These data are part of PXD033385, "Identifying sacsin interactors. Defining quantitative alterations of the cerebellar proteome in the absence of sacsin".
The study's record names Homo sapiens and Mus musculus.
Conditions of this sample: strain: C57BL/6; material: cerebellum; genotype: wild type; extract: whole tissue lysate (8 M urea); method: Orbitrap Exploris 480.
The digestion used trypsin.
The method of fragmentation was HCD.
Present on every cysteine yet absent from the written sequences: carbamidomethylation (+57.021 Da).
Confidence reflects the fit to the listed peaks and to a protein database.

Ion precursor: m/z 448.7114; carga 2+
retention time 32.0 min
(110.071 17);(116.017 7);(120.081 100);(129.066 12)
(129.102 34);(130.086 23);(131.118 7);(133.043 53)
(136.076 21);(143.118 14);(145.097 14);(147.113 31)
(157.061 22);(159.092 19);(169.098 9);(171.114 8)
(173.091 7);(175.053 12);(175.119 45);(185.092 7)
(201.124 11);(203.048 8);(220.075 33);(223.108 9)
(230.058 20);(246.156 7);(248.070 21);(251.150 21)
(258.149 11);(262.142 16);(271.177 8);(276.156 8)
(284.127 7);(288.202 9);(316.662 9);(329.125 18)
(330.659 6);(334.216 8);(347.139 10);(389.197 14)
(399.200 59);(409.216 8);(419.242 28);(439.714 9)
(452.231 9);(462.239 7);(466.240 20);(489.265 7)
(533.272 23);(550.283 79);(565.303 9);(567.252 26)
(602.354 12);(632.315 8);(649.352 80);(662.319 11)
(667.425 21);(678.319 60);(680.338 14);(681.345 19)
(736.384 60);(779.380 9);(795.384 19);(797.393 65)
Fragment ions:
- 133.043: a1
- 175.119: y1
- 220.075: a2
- 230.058: b2-H2O
- 248.070: b2
- 271.177: y2-NH3
- 288.202: y2
- 316.662: y5-NH3(2+)
- 329.125: b3-H2O
- 347.139: b3
- 419.242: y3
- 550.283: y4
- 649.352: y5
- 736.384: y6
Peptide matches:
* CSVMMIR [confident]
Modified residues: only the fixed ones
Calculated monoisotopic mass: 895.4078 Da
Error: +0.5 ppm
Intensity explained: 34%
Cleavages seen: 6 of 6
Order not shown by the fragments: none
Likely co-fragmented peptide: LHGSGDLEAWEK (3+, m/z 447.89): y1 147.113, b2 251.150, y2 276.156, y4 533.272, b6 567.252, y5 662.319, b7 680.338